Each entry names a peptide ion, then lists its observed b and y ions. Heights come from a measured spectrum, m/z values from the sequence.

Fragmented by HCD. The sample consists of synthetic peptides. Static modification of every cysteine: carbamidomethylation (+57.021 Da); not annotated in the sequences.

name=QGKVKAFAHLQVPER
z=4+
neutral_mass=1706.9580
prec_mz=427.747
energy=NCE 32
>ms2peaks
• 175.12 : 250 [y1+]
• 201.11 : 150 [y3++]
• 304.16 : 70 [y2+]
• 317.18 : 30 [y8+++]
• 360.88 : 140 [b10+++]
• 371.22 : 20 [y6++]
• 401.21 : 999 [y3+]
• 413.25 : 20 [b4+]
• 432.58 : 10 [y11+++]
• 439.75 : 130 [y7++]
• 475.26 : 240 [y8++]
• 484.28 : 30 [b9++]
• 500.28 : 300 [y4+]
• 527.31 : 60 [y14+++]
• 540.82 : 80 [b10++]
• 548.80 : 80 [y9++]
• 584.32 : 110 [y10++]
• 604.85 : 10 [b11++]
• 628.34 : 200 [y5+]
• 648.36 : 40 [y11++]
• 654.38 : 20 [b12++]
• 697.90 : 20 [y12++]
• 741.43 : 90 [y6+]
• 878.48 : 20 [y7+]
• 949.52 : 10 [y8+]
END

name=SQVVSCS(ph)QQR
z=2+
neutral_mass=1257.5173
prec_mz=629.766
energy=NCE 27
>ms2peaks
• 175.12 : 50 [y1+]
• 216.10 : 999 [b2+]
• 303.18 : 40 [y2+]
• 315.17 : 729 [b3+]
• 414.23 : 160 [b4+]
• 423.15 : 20 [y6++]
• 431.24 : 40 [y3+]
• 472.69 : 30 [y7++]
• 501.27 : 40 [b5+]
• 522.22 : 90 [y8++]
• 598.23 : 60 [y4+]
• 661.30 : 30 [b6+]
• 758.27 : 90 [y5+]
• 845.30 : 769 [y6+]
• 944.37 : 619 [y7+]
• 1043.43 : 420 [y8+]
END

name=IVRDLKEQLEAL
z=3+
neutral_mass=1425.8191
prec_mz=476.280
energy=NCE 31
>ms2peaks
• 132.10 : 999 [y1+]
• 203.14 : 410 [y2+]
• 213.16 : 100 [b2+]
• 363.24 : 30 [b6++]
• 369.26 : 80 [b3+]
• 427.76 : 30 [b7++]
• 484.29 : 140 [b4+]
• 491.79 : 210 [b8++]
• 548.33 : 260 [b9++]
• 597.37 : 260 [b5+]
• 612.85 : 240 [b10++]
• 648.37 : 330 [b11++]
• 657.37 : 60 [y11++]
• 725.47 : 100 [b6+]
• 854.51 : 80 [b7+]
• 982.57 : 40 [b8+]
END

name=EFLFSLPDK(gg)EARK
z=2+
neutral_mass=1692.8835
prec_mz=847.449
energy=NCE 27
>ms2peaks
• 277.12 : 280 [b2+]
• 374.25 : 50 [y3+]
• 390.20 : 200 [b3+]
• 535.80 : 70 [y8++]
• 537.27 : 40 [b4+]
• 579.32 : 110 [y9++]
• 624.30 : 60 [b5+]
• 652.85 : 210 [y10++]
• 709.39 : 220 [y11++]
• 737.39 : 60 [b6+]
• 745.43 : 100 [y5+]
• 782.93 : 70 [y12++]
• 860.46 : 40 [y6+]
• 957.51 : 999 [y7+]
• 1070.60 : 180 [y8+]
• 1157.63 : 380 [y9+]
• 1304.70 : 230 [y10+]
• 1417.78 : 40 [y11+]
END

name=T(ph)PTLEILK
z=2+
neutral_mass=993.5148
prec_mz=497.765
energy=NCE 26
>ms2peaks
• 147.11 : 999 [y1+]
• 260.20 : 380 [y2+]
• 279.07 : 100 [b2+]
• 373.28 : 220 [y3+]
• 407.26 : 420 [y7++]
• 502.32 : 480 [y4+]
• 615.41 : 320 [y5+]
• 716.46 : 500 [y6+]
• 813.51 : 559 [y7+]
END

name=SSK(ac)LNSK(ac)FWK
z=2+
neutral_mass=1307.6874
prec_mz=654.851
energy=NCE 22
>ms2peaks
• 147.11 : 250 [y1+]
• 175.07 : 40 [b2+]
• 333.19 : 310 [y2+]
• 345.18 : 579 [b3+]
• 458.26 : 350 [b4+]
• 480.26 : 240 [y3+]
• 567.82 : 959 [y8++]
• 572.30 : 100 [b5+]
• 611.33 : 160 [y9++]
• 650.37 : 130 [y4+]
• 659.34 : 40 [b6+]
• 737.40 : 290 [y5+]
• 829.44 : 70 [b7+]
• 851.44 : 999 [y6+]
• 964.53 : 849 [y7+]
• 976.51 : 90 [b8+]
• 1134.63 : 100 [y8+]
• 1162.59 : 140 [b9+]
END